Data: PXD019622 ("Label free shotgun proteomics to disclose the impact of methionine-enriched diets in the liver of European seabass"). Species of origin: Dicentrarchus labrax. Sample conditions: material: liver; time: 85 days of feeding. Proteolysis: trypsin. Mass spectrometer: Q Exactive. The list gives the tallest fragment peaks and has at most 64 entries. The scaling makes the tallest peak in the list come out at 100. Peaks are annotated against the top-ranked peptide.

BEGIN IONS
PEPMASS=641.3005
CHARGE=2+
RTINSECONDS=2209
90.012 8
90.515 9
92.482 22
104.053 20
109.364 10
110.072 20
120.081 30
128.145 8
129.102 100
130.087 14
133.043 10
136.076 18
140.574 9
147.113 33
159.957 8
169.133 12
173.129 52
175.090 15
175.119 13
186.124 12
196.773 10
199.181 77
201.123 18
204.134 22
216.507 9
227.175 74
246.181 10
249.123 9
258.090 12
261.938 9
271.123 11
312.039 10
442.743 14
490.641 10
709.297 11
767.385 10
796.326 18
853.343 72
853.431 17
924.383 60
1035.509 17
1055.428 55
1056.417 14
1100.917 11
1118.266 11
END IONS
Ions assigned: 175.119 (y1); 709.297 (y6); 796.326 (y7); 853.343 (y8); 924.383 (y9); 1055.428 (y10); 227.175 (b2); 199.181 (a2); 104.053 (imm. M); 133.043 (imm. C(cam))
Best match: LLMAGSGC(cam)ESTR
Est. probability: 0.99
Alternatives: none found
Molecular formula: C50H88N16O19S2
Matched intensity: 40%
Backbone bonds with an ion: 6 of 11
Protein: 4-hydroxy-2-oxoglutarate aldolase, mitochondrial (hoga1, A0A8C4DU53)
Residues: 106-117
Organism: Dicentrarchus labrax
Measured neutral mass: 1280.586 Da
Residues whose order the peaks leave open: G7-T11